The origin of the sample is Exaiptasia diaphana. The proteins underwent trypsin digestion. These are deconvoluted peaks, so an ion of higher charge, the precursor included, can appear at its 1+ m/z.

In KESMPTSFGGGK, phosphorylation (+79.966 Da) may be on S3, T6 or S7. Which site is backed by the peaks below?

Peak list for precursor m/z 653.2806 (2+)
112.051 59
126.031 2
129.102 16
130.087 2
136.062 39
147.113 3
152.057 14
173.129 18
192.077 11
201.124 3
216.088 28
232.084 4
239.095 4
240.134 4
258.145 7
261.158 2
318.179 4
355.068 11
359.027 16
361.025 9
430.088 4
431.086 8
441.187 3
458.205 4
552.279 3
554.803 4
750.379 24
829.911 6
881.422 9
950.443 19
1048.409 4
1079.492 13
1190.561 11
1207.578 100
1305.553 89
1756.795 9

Looking at y8 at 750.379 and y9 at 881.422, the match is with S3, not with T6. Placement on S3 fits y6 at 552.279, y8 at 750.379 and y9 at 881.422; placement on S7 does not. Localized to S3: KES[+79.9663]MPTSFGGGK.

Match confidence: 99%
Explained peaks:
129.102: y1-H2O
130.087: y1-NH3
147.113: y1
240.134: b2-H2O
258.145: b2
261.158: y3
318.179: y4
458.205: b4-H3PO4
552.279: y6
750.379: y8
881.422: y9
950.443: y10-H3PO4
1048.409: y10
1079.492: y11-H3PO4
1305.553: precursor